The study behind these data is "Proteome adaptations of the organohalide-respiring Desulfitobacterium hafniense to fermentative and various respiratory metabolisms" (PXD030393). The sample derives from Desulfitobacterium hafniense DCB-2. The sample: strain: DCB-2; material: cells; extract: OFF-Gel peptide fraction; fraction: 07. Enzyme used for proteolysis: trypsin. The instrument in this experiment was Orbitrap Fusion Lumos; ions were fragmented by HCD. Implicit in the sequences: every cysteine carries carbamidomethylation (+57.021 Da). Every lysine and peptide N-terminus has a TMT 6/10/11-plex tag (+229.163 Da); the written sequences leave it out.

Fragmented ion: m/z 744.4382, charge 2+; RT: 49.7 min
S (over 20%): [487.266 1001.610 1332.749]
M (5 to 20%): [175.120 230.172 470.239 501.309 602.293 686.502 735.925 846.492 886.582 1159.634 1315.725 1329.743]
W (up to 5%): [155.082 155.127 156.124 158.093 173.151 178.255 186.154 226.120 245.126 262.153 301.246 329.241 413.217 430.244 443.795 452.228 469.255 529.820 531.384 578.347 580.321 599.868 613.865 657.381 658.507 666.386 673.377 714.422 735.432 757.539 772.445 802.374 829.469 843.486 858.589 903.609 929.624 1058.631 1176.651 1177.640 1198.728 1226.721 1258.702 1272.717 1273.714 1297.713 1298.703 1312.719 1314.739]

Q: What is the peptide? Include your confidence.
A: VKAEDGPASR 0.99

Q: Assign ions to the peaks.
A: 155.082 -> internal GP; 158.093 -> y1-NH3; 175.120 -> y1; 226.120 -> internal GPA; 230.172 -> cleaved tag; 245.126 -> y2-NH3; 262.153 -> y2; 301.246 -> a1; 329.241 -> b1; 413.217 -> y4-NH3; 430.244 -> y4; 469.255 -> y5-H2O; 470.239 -> y5-NH3; 487.266 -> y5; 501.309 -> b5 2+; 529.820 -> b6 2+; 578.347 -> b7 2+; 580.321 -> y9 2+; 602.293 -> y6; 613.865 -> b8 2+; 657.381 -> b9 2+; 658.507 -> a2; 673.377 -> internal KAED; 686.502 -> b2; 735.432 -> prec-H2O 2+; 735.925 -> prec-NH3 2+; 757.539 -> b3; 802.374 -> y8; 858.589 -> a4; 886.582 -> b4; 1001.610 -> b5; 1058.631 -> b6; 1159.634 -> y9; 1198.728 -> a8; 1226.721 -> b8

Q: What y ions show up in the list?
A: y1, y2, y4, y5, y6, y8 and y9.